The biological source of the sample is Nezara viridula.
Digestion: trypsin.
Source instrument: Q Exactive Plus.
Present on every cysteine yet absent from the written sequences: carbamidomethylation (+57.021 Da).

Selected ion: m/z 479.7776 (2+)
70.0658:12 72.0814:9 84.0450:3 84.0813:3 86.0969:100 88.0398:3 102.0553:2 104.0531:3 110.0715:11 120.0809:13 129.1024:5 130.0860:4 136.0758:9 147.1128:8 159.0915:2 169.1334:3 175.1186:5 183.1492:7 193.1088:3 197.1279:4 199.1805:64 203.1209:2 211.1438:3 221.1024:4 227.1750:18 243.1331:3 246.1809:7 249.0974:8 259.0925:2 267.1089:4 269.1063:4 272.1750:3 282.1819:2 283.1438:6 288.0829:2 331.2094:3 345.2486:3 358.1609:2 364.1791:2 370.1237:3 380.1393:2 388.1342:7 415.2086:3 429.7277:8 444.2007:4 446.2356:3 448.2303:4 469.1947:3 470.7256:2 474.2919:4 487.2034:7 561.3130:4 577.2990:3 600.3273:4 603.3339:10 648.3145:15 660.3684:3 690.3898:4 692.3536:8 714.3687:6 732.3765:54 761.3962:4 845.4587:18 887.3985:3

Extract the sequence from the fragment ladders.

The precursor at m/z 479.7776 with charge 2+ has a neutral mass of 957.541 Da.

y series, read from the C-terminus, starting from water plus a proton (19.018):
y1 147.1128: +128.0950 = K
y2 246.1809: +99.0681 = V
y3 345.2486: +99.0677 = V
y4 474.2919: +129.0433 = E
y5 603.3339: +129.0420 = E
y6 732.3765: +129.0426 = E
y7 845.4587: +113.0822 = L/I
Step from the last y ion to MH+: 113.09 = L/I

The matched peptide reads LLEEEVVK and has a calculated mass of 957.538 Da. Caveat: nothing in these steps tells L from I.

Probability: 0.99
Labelled peaks: 147.1128 (y(1)) | 246.1809 (y(2)) | 345.2486 (y(3)) | 474.2919 (y(4)) | 603.3339 (y(5)) | 732.3765 (y(6)) | 845.4587 (y(7)) | 227.1750 (b(2)) | 129.1024 (y(1)-H2O) | 130.0860 (y(1)-NH3) | 714.3687 (y(6)-H2O) | 199.1805 (a(2)) | 243.1331 (int LE) | 259.0925 (int EE) | 358.1609 (int EEV) | 370.1237 (int EEE-H2O) | 388.1342 (int EEE) | 487.2034 (int EEEV) | 72.0814 (imm. V) | 84.0450 (imm. E-H2O) | 84.0813 (imm. K-NH3) | 86.0969 (imm. L/I) | 102.0553 (imm. E)